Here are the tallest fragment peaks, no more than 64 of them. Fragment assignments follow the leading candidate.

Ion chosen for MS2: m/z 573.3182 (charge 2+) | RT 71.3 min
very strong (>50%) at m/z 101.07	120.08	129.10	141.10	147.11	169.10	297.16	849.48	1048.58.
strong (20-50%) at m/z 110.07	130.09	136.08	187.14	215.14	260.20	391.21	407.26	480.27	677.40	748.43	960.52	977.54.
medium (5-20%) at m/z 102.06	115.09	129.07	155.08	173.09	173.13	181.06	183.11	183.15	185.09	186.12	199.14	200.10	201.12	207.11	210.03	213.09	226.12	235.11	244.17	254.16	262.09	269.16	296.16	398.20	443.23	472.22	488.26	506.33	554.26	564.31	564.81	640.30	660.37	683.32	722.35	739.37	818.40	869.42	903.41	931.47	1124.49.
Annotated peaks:
- immonium Q, 101.07
- immonium F, 120.08
- internal AG, 129.07
- y1-H2O, 129.10
- y1-NH3, 130.09
- a2, 141.10
- y1, 147.11
- internal TA-H2O, 155.08
- b2, 169.10
- internal TA, 173.09
- internal AQ, 200.10
- y2, 260.20
- a3, 269.16
- b3, 297.16
- b4, 398.20
- y3, 407.26
- y9-H2O^2, 480.27
- y4, 506.33
- parent-H2O^2, 564.31
- parent-NH3^2, 564.81
- b7, 640.30
- y6-NH3, 660.37
- y6, 677.40
- b8-NH3, 722.35
- b8, 739.37
- y7, 748.43
- y8, 849.48
- b9-NH3, 869.42
- y9-NH3, 960.52
- y9, 977.54
- y10, 1048.58
Sequence: PAQTAGNVFLK
Assignment confidence: 99%
Elemental formula: C52H84N14O15; Calculated monoisotopic mass: 1144.6241 Da; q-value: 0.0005

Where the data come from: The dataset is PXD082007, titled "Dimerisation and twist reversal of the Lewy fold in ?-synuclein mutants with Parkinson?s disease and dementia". The sample derives from Homo sapiens. Conditions of this sample: material: brain; extract: sarkosyl-insoluble fraction; clinical group: Parkinson's disease; method: label-free LC-MS/MS, Q Exactive Plus. The sample was digested using trypsin. Fragmentation | HCD.